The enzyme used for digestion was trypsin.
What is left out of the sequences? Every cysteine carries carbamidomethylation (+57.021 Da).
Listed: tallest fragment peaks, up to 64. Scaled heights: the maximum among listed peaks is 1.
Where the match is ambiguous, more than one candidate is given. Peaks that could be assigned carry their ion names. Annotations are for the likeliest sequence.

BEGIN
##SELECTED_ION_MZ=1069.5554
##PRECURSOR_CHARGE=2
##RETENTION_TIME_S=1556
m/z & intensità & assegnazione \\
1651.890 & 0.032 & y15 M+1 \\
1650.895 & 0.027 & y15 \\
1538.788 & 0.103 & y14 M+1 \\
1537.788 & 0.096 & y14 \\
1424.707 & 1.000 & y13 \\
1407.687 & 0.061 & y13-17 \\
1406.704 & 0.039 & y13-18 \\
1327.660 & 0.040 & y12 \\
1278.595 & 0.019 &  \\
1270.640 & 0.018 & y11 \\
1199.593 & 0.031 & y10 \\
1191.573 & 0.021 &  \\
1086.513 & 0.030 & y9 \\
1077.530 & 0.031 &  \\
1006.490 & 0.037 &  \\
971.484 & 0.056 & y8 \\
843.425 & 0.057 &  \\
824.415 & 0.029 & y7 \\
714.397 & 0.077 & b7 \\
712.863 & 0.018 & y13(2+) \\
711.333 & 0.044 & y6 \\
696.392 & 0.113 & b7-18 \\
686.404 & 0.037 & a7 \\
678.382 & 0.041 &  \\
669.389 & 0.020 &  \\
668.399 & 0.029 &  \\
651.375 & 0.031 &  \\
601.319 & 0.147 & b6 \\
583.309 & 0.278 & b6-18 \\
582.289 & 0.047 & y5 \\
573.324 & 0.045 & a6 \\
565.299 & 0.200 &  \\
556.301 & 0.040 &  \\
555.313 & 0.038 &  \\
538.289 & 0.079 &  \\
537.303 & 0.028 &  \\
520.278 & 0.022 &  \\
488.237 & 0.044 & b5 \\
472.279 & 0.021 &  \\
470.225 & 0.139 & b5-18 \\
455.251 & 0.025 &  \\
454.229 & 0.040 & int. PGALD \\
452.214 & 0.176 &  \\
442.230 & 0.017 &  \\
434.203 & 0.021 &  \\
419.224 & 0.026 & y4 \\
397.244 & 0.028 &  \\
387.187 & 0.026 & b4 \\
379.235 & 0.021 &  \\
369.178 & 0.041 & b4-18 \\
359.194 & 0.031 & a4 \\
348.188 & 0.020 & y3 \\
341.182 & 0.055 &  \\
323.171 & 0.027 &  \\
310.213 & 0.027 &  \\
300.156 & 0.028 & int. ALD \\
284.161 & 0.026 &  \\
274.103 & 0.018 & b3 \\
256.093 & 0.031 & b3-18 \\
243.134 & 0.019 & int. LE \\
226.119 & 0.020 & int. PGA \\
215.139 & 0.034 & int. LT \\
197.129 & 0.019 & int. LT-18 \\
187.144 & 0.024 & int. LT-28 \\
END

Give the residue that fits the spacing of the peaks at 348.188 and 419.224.
Gap: 71.036 | Match: alanine (A) | Residue mass: 71.037

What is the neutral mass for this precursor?
2137.096 Da; that is (m/z − 1.00728) times 2.

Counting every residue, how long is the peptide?
Residues: 20.

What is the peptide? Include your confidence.
EGSLTLIPGALDFLEYANSK (high, 99%)

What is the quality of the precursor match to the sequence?
The calculated value is m/z 1069.5544, and the resulting error is +0.9 ppm.

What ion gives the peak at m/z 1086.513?
That peak, m/z 1086.513, is y9: the last 9 residues (DFLEYANSK), charge 1+.